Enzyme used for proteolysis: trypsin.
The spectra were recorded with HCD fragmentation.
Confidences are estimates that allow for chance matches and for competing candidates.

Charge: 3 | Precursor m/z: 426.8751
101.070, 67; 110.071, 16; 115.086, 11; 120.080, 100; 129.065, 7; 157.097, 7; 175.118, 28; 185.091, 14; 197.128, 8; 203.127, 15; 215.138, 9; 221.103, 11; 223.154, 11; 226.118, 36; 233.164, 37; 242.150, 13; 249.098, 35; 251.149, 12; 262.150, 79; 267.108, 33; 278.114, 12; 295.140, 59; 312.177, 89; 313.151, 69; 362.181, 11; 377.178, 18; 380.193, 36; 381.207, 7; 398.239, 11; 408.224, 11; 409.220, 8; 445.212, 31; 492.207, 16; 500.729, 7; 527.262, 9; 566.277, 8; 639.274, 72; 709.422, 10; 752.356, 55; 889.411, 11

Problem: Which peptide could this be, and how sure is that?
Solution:
- FIEHIFDDSR, 99%

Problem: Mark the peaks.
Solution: 175.12 = y1, 262.15 = y2, 377.18 = y3, 492.21 = y4, 639.27 = y5, 752.36 = y6, 889.41 = y7, 445.21 = y7++, 566.28 = y9++, 527.26 = b4, 500.73 = y8-H2O++, 233.16 = a2, 223.15 = int. HI-CO, 249.10 = int. EH-H2O, 251.15 = int. HI, 267.11 = int. EH, 362.18 = int. IEH-H2O, 380.19 = int. IEH, 110.07 = imm H, 120.08 = imm F

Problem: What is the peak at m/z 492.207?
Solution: That's y4 at m/z 492.207, in other words the last 4 residues (DDSR), charge 1+.

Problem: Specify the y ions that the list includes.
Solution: y1, y2, y3, y4, y5, y6, y7 and y9.

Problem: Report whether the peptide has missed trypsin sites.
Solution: There are none.

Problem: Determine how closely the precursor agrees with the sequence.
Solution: The deviation from the calculated m/z of 426.8753 is -0.5 ppm.